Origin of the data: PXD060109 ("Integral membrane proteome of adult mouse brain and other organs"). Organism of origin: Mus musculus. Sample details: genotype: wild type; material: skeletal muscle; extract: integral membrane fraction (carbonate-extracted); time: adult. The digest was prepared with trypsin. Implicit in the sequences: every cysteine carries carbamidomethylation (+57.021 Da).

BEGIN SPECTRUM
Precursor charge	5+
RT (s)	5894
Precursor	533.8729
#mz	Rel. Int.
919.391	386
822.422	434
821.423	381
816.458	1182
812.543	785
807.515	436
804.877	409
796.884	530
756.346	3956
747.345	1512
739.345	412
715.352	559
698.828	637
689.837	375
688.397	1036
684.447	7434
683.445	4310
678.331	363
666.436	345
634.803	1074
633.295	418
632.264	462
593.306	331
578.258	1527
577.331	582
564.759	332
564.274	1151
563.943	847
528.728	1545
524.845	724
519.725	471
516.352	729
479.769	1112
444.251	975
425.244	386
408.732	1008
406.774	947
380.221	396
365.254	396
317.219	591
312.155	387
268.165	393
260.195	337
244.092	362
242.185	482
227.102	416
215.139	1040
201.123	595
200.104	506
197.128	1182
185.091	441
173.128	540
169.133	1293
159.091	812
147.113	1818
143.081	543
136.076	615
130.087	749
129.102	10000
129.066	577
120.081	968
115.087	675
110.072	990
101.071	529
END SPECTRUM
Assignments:
y1 +K: 147.113
y5: 516.352
y7 +GD: 688.397
y8++ +A: 380.221
y9 +G: 816.458
y9++: 408.732
y10++ +A: 444.251
y11++ +A: 479.769
b6: 632.264
b8 +WT: 919.391
b9++ +H: 528.728
b10++ +V: 578.258
b11++ +L: 634.803
b12++ +Q: 698.828
b13++ +D: 756.346
b14++ +P: 804.877
y1-H2O: 129.102
y1-NH3: 130.087
b9-H2O++: 519.725
b13-H2O++: 747.345
AAG internal: 200.104
AGD internal: 244.092
PVA internal: 268.165
DPV internal: 312.155
immonium Q: 101.071
immonium H: 110.072
immonium W: 159.091
Call: RADSSDWTHVLQDPVAAGAGDAGLKK (high, 99%)
PTMs: none
Molecular formula: C114H181N35O39
Precursor mass error: +0.9 ppm
Cleavages seen: 15 of 25
From protein: Junctional sarcoplasmic reticulum protein 1 (Jsrp1, Q3MI48)
Location: 44-69
Neutral mass: 2664.328 Da
Order not shown by the fragments: R1-D6, W7-T8, G20-D21, A22-K25